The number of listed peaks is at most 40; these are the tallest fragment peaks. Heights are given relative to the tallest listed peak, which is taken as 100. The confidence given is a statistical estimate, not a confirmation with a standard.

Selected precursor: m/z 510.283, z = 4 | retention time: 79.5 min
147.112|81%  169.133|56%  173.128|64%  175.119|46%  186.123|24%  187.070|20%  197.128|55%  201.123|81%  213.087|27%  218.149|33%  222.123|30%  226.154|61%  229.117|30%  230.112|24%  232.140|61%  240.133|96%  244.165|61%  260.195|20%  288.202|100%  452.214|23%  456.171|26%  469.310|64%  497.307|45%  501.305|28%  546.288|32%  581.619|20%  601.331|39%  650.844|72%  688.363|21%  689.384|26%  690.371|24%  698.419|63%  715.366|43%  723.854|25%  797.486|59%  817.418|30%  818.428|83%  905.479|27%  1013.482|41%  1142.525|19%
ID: IKELNNTCEPVVTQPKPK
Assignment confidence: 0.90
Monoisotopic mass: 2037.0929 Da; Matched intensity: 24%; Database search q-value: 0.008; Order not shown by the fragments: I1-E9, P10-V11, T13-Q14, P15-K16
Fragment matches:
m/z 147.112: y1
m/z 244.165: y2
m/z 469.310: y4
m/z 698.419: y6
m/z 797.486: y7
m/z 497.307: y9 2+
m/z 226.154: y2-H2O

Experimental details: Organisms in this study: Macaca mulatta and Rattus norvegicus. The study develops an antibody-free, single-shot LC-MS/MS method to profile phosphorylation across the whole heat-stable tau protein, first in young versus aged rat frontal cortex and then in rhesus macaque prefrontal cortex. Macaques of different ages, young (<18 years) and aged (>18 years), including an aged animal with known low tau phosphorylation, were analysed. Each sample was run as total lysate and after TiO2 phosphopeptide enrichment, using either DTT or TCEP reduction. Sample conditions: material: dorsolateral prefrontal cortex; time: 19.5 years of age; age group: aged, low tau phosphorylation; extract: heat-stable fraction, total lysate (unenriched). For digestion, trypsin was used. Recorded on Q Exactive.